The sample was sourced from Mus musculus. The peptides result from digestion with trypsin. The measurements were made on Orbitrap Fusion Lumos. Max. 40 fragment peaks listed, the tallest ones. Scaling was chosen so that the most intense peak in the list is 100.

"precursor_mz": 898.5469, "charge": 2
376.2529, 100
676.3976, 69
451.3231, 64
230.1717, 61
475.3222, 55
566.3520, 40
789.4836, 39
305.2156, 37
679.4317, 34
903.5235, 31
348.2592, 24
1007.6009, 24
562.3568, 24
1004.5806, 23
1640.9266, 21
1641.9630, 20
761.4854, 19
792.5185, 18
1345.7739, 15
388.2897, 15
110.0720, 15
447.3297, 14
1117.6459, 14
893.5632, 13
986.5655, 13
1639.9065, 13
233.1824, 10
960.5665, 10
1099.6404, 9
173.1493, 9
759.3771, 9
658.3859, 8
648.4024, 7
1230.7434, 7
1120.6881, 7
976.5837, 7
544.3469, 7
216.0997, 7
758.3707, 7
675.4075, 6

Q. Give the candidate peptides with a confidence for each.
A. {"[TMTpro]-AVSNINTLLDK[TMTpro]": "99%"}

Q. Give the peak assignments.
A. 216.10 is int NT, 305.22 is intact tag, 348.26 is a1+, 376.25 is b1+, 447.33 is a2+, 451.32 is y1+, 475.32 is b2+, 544.35 is b3-H2O+, 562.36 is b3+, 566.35 is y2+, 648.40 is a4+, 658.39 is b4-H2O+, 676.40 is b4+, 679.43 is y3+, 761.49 is a5+, 789.48 is b5+, 792.52 is y4+, 893.56 is y5+, 903.52 is b6+, 976.58 is a7+, 986.57 is b7-H2O+, 1004.58 is b7+, 1007.60 is y6+, 1099.64 is b8-H2O+, 1117.65 is b8+, 1120.69 is y7+, 1230.74 is b9+, 1345.77 is b10+

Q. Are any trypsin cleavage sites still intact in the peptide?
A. None were missed.